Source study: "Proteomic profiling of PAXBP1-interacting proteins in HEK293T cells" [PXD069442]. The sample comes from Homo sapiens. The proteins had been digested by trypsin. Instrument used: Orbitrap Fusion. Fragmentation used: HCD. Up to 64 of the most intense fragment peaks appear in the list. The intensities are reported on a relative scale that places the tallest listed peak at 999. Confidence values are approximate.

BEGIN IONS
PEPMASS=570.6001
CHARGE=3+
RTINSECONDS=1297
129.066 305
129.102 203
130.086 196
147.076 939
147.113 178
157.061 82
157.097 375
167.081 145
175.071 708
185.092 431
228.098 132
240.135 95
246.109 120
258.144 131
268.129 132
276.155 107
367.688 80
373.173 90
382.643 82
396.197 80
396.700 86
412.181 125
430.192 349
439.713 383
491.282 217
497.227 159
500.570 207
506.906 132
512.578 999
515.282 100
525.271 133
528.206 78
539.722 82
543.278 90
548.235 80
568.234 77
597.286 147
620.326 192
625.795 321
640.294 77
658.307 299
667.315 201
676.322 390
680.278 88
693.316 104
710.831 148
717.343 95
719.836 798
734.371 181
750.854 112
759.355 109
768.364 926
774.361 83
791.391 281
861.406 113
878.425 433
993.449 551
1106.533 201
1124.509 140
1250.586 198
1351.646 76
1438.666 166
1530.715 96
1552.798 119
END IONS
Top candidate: SSPSTGSLDSGNESKEK
ID confidence: firm, 99%
Chemical formula: C67H112N20O32 | Backbone bonds with an ion: 14 of 16 | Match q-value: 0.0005
Identified fragments: 512.578 (y15(3+)); 147.076 (a2); 768.364 (y15(2+)); 719.836 (y14(2+)); 175.071 (b2); 993.449 (y9); 878.425 (y8); 185.092 (int. SP); 676.322 (y13(2+)); 439.713 (y8(2+)); 157.097 (int. SP-28); 430.192 (int. PSTGS); 625.795 (y12(2+)); 791.391 (y7); 491.282 (y4); 129.102 (y1-18); 667.315 (y13-18(2+)); 1106.533 (y10); 1250.586 (y12); 130.086 (y1-17); 620.326 (y5); 734.371 (y6); 147.113 (y1); 1438.666 (y14); 497.227 (y9(2+)); 710.831 (y14-18(2+)); 597.286 (y11(2+)); 167.081 (int. SP-18); 228.098 (int. STG-18); 258.144 (y2-18); 246.109 (int. STG); 759.355 (y15-18(2+)); 276.155 (y2); 717.343 (b8); 373.173 (int. SPST); 543.278 (int. PSTGSL); 774.361 (y7-17); 157.061 (b2-18); 396.197 (y7(2+)); 367.688 (y6(2+)); 1351.646 (y13)